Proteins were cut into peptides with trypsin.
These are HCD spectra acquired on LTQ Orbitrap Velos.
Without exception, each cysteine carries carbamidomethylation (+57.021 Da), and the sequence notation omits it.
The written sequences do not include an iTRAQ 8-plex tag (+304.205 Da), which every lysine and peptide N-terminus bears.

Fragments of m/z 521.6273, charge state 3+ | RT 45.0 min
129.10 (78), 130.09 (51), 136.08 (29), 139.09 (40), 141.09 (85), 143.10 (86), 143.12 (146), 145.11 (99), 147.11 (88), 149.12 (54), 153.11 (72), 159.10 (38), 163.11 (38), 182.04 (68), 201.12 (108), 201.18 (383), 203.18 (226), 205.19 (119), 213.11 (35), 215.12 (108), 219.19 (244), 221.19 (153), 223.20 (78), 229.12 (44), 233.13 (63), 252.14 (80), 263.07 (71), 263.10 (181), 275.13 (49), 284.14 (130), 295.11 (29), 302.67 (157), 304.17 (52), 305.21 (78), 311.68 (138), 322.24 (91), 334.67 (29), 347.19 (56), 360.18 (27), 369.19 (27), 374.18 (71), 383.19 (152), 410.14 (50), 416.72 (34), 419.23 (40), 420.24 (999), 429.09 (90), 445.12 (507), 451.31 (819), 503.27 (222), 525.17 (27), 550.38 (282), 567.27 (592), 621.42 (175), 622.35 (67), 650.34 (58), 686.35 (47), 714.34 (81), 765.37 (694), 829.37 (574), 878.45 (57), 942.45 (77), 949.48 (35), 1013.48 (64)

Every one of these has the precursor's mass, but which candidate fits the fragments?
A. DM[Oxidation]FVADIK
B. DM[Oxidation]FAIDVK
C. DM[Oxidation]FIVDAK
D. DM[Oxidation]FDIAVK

DM[Oxidation]FDIAVK, option D. Per candidate, the matched b and y ions number 4 for A, 6 for B, 4 for C and 9 for D.

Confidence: 0.99
Interpreted peaks:
mz,ion
305.21,whole tag
410.14,int(M[Oxidation]FD)
420.24,b1
451.31,y1
503.27,b2-CH4SO
550.38,y2
567.27,b2
621.42,y3
650.34,b3-CH4SO
686.35,a3
714.34,b3
765.37,b4-CH4SO
829.37,b4
878.45,b5-CH4SO
942.45,b5
949.48,b6-CH4SO
1013.48,b6